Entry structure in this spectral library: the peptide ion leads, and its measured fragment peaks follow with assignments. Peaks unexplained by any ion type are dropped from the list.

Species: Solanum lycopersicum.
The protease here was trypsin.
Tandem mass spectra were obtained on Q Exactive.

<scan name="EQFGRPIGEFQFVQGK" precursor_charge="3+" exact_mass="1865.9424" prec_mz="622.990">
<masses>120.081 129.103 130.086 147.113 159.077 187.072 204.134 240.098 241.082 258.109 276.134 314.182 315.166 332.193 375.203 431.261 578.328 600.287 689.362 706.390 731.896 796.923 805.429 805.928 810.429 853.461 867.448 996.492 1014.503</masses>
<heights>1.000 0.307 0.087 0.119 0.039 0.046 0.237 0.350 0.105 0.107 0.115 0.170 0.240 0.197 0.090 0.159 0.213 0.150 0.123 0.051 0.148 0.040 0.151 0.175 0.050 0.043 0.091 0.316 0.037</heights>
<ion>"imm(F)" "y1-H2O" "y1-NH3" "y1" "GE-CO internal" "GE internal" "y2" "b2-H2O" "b2-NH3" "b2" "QF internal" "y3-H2O" "y3-NH3" "y3" "QFV internal" "y4" "y5" "b5-H2O" "y6-NH3" "y6" "y13++" "y14-NH3++" "y14++" "y14++ isotope" "b7-H2O" "y7" "b8-H2O" "b9-H2O" "b9"</ion>
</scan>
Confidence: confident, 99%

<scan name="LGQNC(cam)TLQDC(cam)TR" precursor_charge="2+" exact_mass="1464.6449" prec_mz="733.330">
<masses>133.043 171.113 175.119 186.088 243.109 271.176 275.081 276.167 299.172 300.130 396.189 413.215 436.198 551.226 639.272 662.259 679.282 792.364 876.394 893.416 1035.438 1053.445 1167.490 1352.577</masses>
<heights>0.056 0.263 0.170 0.228 0.051 0.065 0.128 0.155 0.188 0.117 0.138 0.158 0.423 0.690 0.201 0.175 0.935 0.948 0.056 1.000 0.049 0.767 0.974 0.138</heights>
<ion>"imm(C(cam))" "b2" "y1" "GQ internal" "QN internal" "a3" "NC(cam) internal" "y2" "b3" "GQN internal" "b4-NH3" "b4" "y3" "y4" "y10-H2O++" "y5-NH3" "y5" "y6" "y7-NH3" "y7" "y8-H2O" "y8" "y9" "y11"</ion>
</scan>
Confidence: confident, 99%